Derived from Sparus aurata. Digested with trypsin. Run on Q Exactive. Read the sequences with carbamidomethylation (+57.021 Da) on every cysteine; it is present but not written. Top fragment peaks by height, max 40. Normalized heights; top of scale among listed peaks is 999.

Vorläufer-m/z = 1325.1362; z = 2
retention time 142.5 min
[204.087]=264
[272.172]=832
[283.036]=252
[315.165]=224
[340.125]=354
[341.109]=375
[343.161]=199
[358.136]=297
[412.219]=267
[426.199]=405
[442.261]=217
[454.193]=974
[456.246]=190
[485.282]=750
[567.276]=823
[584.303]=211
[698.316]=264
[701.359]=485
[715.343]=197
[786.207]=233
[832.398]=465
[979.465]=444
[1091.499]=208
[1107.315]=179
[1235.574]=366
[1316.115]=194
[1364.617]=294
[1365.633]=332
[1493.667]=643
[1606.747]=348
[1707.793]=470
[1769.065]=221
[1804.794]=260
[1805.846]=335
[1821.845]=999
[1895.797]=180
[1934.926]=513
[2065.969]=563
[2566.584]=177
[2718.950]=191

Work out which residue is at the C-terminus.
Arginine, written R.

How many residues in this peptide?
The peptide is 23 residues long.

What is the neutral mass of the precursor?
In daltons, 2648.258, from (m/z − 1.00728) × 2.

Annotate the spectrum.
272.172 -> y2 +PR, 485.282 -> y4 +NV, 701.359 -> y6 +TD, 832.398 -> y7 +M, 979.465 -> y8 +F, 1235.574 -> y10 +QQ, 1364.617 -> y11 +E, 1493.667 -> y12 +E, 1606.747 -> y13 +L, 1707.793 -> y14 +T, 1821.845 -> y15 +N, 1934.926 -> y16 +I, 2065.969 -> y17 +M, 358.136 -> b4, 584.303 -> b6 +LL, 715.343 -> b7 +M, 340.125 -> b4-18, 341.109 -> b4-17, 454.193 -> b5-17, 567.276 -> b6-17, 698.316 -> b7-17, 343.161 -> internal GGDL, 426.199 -> internal DNVP

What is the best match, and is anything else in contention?
QGGDLLMINTLEEQQFMTDNVPR (confidence 0.99)

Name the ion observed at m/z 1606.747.
The peak at m/z 1606.747 is y13: the last 13 residues (LEEQQFMTDNVPR), charge 1+.

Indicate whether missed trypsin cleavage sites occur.
Zero.

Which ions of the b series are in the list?
b4, b6 and b7.